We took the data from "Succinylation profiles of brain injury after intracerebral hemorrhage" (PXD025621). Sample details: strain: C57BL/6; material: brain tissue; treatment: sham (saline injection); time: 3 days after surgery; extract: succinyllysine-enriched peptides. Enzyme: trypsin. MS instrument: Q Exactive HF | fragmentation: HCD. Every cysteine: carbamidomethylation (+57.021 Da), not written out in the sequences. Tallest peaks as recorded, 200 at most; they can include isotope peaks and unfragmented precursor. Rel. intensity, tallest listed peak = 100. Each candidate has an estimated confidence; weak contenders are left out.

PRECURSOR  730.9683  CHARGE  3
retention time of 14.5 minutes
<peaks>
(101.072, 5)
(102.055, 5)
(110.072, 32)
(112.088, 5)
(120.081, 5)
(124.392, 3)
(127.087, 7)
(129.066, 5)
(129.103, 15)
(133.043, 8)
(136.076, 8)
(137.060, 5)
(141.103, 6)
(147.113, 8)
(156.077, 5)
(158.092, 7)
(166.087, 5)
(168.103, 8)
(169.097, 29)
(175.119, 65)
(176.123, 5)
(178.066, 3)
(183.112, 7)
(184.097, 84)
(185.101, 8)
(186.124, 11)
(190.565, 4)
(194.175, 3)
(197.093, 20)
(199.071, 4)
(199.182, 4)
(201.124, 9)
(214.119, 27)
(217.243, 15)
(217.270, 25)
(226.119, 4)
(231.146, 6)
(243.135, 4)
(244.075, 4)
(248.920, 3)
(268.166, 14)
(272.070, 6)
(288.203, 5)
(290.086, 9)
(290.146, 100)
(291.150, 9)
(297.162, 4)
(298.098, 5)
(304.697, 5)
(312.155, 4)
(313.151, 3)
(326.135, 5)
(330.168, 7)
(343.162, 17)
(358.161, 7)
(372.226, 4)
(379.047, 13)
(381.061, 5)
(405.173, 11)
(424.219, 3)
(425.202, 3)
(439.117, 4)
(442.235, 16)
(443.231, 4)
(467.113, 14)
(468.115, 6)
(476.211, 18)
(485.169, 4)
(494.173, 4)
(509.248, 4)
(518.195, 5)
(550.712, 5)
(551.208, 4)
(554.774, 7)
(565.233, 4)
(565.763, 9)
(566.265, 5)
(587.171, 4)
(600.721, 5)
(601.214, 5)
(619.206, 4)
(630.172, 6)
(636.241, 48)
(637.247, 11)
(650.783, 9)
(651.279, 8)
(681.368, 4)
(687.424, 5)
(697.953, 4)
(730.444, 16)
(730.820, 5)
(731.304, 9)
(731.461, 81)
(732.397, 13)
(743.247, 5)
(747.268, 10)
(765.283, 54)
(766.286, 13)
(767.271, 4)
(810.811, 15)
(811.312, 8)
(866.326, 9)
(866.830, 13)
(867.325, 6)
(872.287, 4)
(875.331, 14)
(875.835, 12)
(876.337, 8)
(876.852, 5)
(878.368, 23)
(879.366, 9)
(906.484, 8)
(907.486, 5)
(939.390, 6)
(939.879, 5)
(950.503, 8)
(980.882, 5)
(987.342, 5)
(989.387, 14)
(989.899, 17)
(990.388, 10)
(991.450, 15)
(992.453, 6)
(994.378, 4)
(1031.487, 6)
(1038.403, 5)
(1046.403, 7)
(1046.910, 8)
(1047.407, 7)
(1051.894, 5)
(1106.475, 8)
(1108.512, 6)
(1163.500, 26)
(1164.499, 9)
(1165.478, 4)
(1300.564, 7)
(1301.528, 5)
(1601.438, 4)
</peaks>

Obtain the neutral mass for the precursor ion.
First m/z − 1.00728, then × 3: 2189.883 Da.

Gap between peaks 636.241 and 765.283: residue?
The residue matching the gap of 129.042 is glutamate (E), residue mass 129.043.

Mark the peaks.
175.119 (y1); 290.146 (y2); 405.173 (y3); 476.211 (y4); 636.241 (y5); 765.283 (y6); 878.368 (y7); 991.450 (y8); 1106.475 (y9); 1163.500 (y10); 1300.564 (y11); 650.783 (y11^2); 810.811 (y13^2); 875.331 (y14^2); 989.387 (y15^2); 1046.403 (y16^2); 214.119 (b2); 442.235 (b3); 600.721 (b9^2); 158.092 (y1-17); 747.268 (y6-18); 866.326 (y14-18^2); 866.830 (y14-17^2); 980.882 (y15-17^2); 197.093 (b2-17); 424.219 (b3-18); 425.202 (b3-17); 186.124 (a2); 243.135 (LE internal); 298.098 (CH internal); 330.168 (K[Succinyl]E-28 internal); 343.162 (NK[Succinyl] internal); 358.161 (K[Succinyl]E internal); 518.195 (K[Succinyl]EC internal); 587.171 (ECCH internal); 102.055 (E immonium); 110.072 (H immonium); 112.088 (R-17 immonium); 133.043 (C(cam) immonium); 176.123 (y1+i); 291.150 (y2+i); 637.247 (y5+i); 651.279 (y11^2+i); 766.286 (y6+i); 811.312 (y13^2+i); 867.325 (y14-17^2+i); 875.835 (y14^2+i); 876.337 (y14^2+2i); 879.366 (y7+i); 992.453 (y8+i); 1046.910 (y16^2+i); 1047.407 (y16^2+2i); 1164.499 (y10+i)

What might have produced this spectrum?
VNK[Succinyl]ECCHGDLLECADDR (99%)

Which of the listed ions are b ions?
b2, b3 and b9.

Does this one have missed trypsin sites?
No site was missed.

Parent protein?
Albumin (Alb, P07724), residues 265 to 281.

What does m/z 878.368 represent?
m/z 878.368 is assigned as y7, that is, the last 7 residues (LECADDR), charge 1+.